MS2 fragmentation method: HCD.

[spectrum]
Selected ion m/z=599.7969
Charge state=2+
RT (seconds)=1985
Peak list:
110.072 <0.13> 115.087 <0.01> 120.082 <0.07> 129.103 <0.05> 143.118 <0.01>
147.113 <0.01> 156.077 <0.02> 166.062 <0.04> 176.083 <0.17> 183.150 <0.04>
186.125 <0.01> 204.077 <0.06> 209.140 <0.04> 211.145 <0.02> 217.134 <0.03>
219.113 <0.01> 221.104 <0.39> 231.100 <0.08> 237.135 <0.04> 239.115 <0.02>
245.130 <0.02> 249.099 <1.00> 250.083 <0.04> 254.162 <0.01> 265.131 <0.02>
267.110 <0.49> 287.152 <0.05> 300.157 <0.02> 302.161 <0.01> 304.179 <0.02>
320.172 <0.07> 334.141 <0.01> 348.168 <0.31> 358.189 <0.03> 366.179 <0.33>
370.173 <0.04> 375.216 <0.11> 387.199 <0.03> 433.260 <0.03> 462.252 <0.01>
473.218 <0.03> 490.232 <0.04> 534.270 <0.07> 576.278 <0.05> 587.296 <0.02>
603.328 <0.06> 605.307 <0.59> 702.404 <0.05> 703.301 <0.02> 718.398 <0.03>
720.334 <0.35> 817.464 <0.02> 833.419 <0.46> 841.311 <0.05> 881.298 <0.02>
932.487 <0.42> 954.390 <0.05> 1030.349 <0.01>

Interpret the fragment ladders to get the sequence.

The neutral mass of the precursor (m/z 599.7969, 2+) is 1197.579 Da.

The y series is read from the C-terminus and starts from water plus a proton (19.018):
y2 231.100: +212.082 = a gap that fits D + P (order open)
y3 387.199: +156.099 = R
y4 534.270: +147.071 = F
y5 605.307: +71.037 = A
y6 720.334: +115.027 = D
y7 833.419: +113.085 = L/I
y8 932.487: +99.068 = V
From the final y ion to the whole peptide (MH+): 266.10 = a gap that fits E + H (order open)

Take a proton (1.007) as the start and read the b series from the N-terminus:
b2 267.110: +266.103 = a gap that fits E + H (order open)
b3 366.179: +99.069 = V

Partial sequence: <266.103>VLDAFR<212.082>. L stands for leucine or isoleucine, which have the same mass.

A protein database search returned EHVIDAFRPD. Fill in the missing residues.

266.103 Da is EH, whose residues add up to 266.102.
212.082 Da is PD, whose residues add up to 212.080.
Total: 1197.578 Da calculated, 1197.579 Da from the precursor.

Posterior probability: 99%
Peaks accounted for: [(249.099, "b2-H2O"), (605.307, "y5"), (267.110, "b2"), (833.419, "y7"), (932.487, "y8"), (720.334, "y6"), (366.179, "b3"), (348.168, "b3-H2O"), (110.072, "immonium H"), (375.216, "int(AFR)"), (231.100, "y2"), (534.270, "y4"), (120.082, "immonium F"), (576.278, "b5-H2O"), (209.140, "int(HV-CO)"), (237.135, "int(HV)"), (370.173, "y3-NH3"), (387.199, "y3"), (239.115, "a2"), (300.157, "int(IDA)"), (587.296, "y5-H2O"), (304.179, "int(FR)"), (703.301, "y6-NH3"), (254.162, "int(RP)"), (334.141, "int(DAF)"), (219.113, "int(AF)")]